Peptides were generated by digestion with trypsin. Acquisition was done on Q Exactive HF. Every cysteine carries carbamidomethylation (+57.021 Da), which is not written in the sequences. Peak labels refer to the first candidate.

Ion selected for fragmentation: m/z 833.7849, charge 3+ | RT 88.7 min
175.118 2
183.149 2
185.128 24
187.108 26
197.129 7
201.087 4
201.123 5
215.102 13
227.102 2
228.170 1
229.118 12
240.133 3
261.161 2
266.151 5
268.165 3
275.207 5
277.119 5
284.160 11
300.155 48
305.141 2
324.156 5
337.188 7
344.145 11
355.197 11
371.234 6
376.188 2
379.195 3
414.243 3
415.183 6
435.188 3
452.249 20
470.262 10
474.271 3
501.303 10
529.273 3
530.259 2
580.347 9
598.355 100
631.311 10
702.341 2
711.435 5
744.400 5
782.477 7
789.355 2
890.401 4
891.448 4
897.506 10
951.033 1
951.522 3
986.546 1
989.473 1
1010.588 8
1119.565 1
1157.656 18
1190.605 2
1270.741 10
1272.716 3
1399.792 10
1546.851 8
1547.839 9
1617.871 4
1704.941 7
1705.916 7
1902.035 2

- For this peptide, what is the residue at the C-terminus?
  That is lysine (K).

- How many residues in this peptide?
  23 residues in total.

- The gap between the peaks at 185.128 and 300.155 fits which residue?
  Delta = 115.027; match: aspartate (D) (residue mass 115.027).

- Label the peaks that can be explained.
  275.207 = y2 +KK, 501.303 = y4 +PE, 598.355 = y5 +P, 711.435 = y6 +L, 782.477 = y7 +A, 897.506 = y8 +D, 1010.588 = y9 +L, 1157.656 = y10 +F, 1270.741 = y11 +I, 1399.792 = y12 +E, 1546.851 = y13 +F, 951.033 = y17^2, 986.546 = y18^2 +A, 185.128 = b2 +AL, 300.155 = b3 +D, 580.347 = y5-H2O, 187.108 = internal VS, 197.129 = internal PV, 201.087 = internal EA, 201.123 = internal LD-CO, 215.102 = internal DV, 227.102 = internal PE, 229.118 = internal LD, 261.161 = internal IF, 266.151 = internal PVS-H2O, 268.165 = internal APV, 277.119 = internal FE, 284.160 = internal PVS, 324.156 = internal PPE, 337.188 = internal PEK-H2O, 344.145 = internal DVE, 355.197 = internal PEK, 376.188 = internal FLD, 415.183 = internal DVEA, 435.188 = internal SAFE, 452.249 = internal PPEK, 631.311 = internal PVSAFE

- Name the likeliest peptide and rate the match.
  ALDVEAPVSAFEIFLDALPPEKK, probability 99%

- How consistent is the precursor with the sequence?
  Error +0.8 ppm vs. calculated m/z 833.7842.

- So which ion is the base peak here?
  The ion y5 gives the peak at m/z 598.355; it corresponds to the last 5 residues (PPEKK), charge 1+.

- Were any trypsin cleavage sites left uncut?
  Yes: after K22 (1 in all).